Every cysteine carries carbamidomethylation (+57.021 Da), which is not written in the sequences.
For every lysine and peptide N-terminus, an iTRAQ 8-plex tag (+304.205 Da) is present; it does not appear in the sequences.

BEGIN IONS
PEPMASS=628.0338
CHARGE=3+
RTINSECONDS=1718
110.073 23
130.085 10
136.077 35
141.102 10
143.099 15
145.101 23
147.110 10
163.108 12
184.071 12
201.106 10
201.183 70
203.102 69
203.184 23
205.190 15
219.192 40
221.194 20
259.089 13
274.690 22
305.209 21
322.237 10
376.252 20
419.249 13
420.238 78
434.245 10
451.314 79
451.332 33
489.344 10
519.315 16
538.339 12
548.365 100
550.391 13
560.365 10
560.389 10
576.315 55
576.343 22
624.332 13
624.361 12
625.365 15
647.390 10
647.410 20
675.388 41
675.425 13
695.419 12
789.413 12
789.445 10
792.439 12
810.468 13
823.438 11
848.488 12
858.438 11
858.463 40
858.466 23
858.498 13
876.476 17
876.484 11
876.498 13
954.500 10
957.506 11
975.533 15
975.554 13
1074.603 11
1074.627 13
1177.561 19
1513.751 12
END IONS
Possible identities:
* DVGVNSVVLFPK [99%]
Modifications: only the fixed ones | Calculated monoisotopic mass: 1881.1185 Da | Precursor mass error: -20.7 ppm | Explained intensity: 33% | Cleavages seen: 9 of 11 | Order taken from the database: G3-V4, L9-F10
Peak assignments:
ion	m/z
y1 +K	451.314
y2 +P	548.365
y2++	274.690
b1 +D	420.238
b2 +V	519.315
b4 +GV	675.388
b5 +N	789.445
b6 +S	876.476
b7 +V	975.533
b8 +V	1074.603
y7-H2O++	538.339
b6-H2O	858.463
tag ion	305.209

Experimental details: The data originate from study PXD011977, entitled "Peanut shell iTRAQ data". The biological material was derived from Arachis hypogaea. Conditions of this sample: run type: fraction series; material: shell; extract: high-pH reversed-phase peptide fraction; itraq channels: mixed treatment conditions. The digestion used trypsin. The instrument in this experiment was TripleTOF 5600.